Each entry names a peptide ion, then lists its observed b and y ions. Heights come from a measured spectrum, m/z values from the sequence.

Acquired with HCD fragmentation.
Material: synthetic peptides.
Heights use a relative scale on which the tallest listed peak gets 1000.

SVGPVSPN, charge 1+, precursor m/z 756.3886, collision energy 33
- (570.288, 240) = y6
- (527.282, 90) = b6
- (513.267, 130) = y5
- (440.250, 80) = b5
- (341.182, 290) = b4
- (317.146, 540) = y3
- (230.114, 1000) = y2
- (133.061, 60) = y1

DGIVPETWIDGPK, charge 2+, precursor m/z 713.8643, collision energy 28
- (1141.589, 100) = y10
- (1042.520, 960) = y9
- (945.468, 30) = y8
- (816.425, 50) = y7
- (715.377, 20) = y6
- (571.298, 180) = y10++
- (529.298, 20) = y5
- (521.764, 470) = y9++
- (416.214, 30) = y4
- (385.208, 190) = b4
- (301.187, 50) = y3
- (286.140, 1000) = b3
- (173.056, 20) = b2
- (147.113, 10) = y1

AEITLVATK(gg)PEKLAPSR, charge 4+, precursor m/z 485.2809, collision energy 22
- (812.973, 120) = y14++
- (762.449, 280) = y13++
- (705.907, 490) = y12++
- (656.373, 1000) = y11++
- (627.371, 80) = b6
- (620.854, 360) = y10++
- (580.012, 370) = y15+++
- (570.330, 360) = y9++
- (543.325, 40) = y5
- (542.318, 140) = y14+++
- (528.303, 150) = b5
- (508.635, 100) = y13+++
- (470.940, 50) = y12+++
- (449.261, 160) = y8++
- (437.917, 120) = y11+++
- (430.241, 50) = y4
- (415.219, 90) = b4
- (414.238, 90) = y10+++
- (359.204, 140) = y3
- (201.087, 370) = b2

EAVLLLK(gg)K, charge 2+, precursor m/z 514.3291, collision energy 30
- (898.608, 20) = y7
- (827.571, 250) = y6
- (728.503, 830) = y5
- (615.419, 1000) = y4
- (526.324, 30) = b5
- (502.335, 820) = y3
- (414.289, 30) = y6++
- (413.239, 80) = b4
- (389.251, 420) = y2
- (364.755, 60) = y5++
- (308.213, 20) = y4++
- (300.155, 310) = b3
- (201.087, 540) = b2
- (147.113, 90) = y1

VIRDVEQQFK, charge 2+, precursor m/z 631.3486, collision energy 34
- (1115.584, 250) = b9
- (968.516, 970) = b8
- (893.436, 70) = y7
- (840.457, 1000) = b7
- (712.399, 900) = b6
- (583.356, 230) = b5
- (484.762, 90) = b8++
- (484.288, 200) = b4
- (420.732, 220) = b7++
- (369.261, 90) = b3
- (356.703, 80) = b6++
- (294.181, 500) = y2
- (213.160, 70) = b2
- (147.113, 640) = y1

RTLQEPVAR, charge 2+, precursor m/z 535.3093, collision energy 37
- (913.510, 580) = y8
- (895.500, 380) = b8
- (824.462, 340) = b7
- (812.462, 370) = y7
- (725.394, 50) = b6
- (699.378, 200) = y6
- (628.341, 1000) = b5
- (571.320, 150) = y5
- (499.299, 200) = b4
- (442.277, 850) = y4
- (371.240, 80) = b3
- (363.201, 60) = b6++
- (314.674, 100) = b5++
- (258.156, 40) = b2
- (250.153, 30) = b4++
- (246.156, 70) = y2
- (175.119, 1000) = y1

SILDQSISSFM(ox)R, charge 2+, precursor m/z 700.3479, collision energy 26
- (1199.573, 410) = y10
- (1086.488, 660) = y9
- (971.461, 350) = y8
- (843.403, 750) = y7
- (756.371, 410) = y6
- (643.287, 1000) = y5
- (600.290, 280) = y10++
- (557.293, 110) = b5
- (556.255, 290) = y4
- (543.748, 30) = y9++
- (486.234, 100) = y8++
- (469.223, 130) = y3
- (429.234, 170) = b4
- (322.154, 70) = y2
- (314.207, 210) = b3
- (201.123, 830) = b2
- (175.119, 80) = y1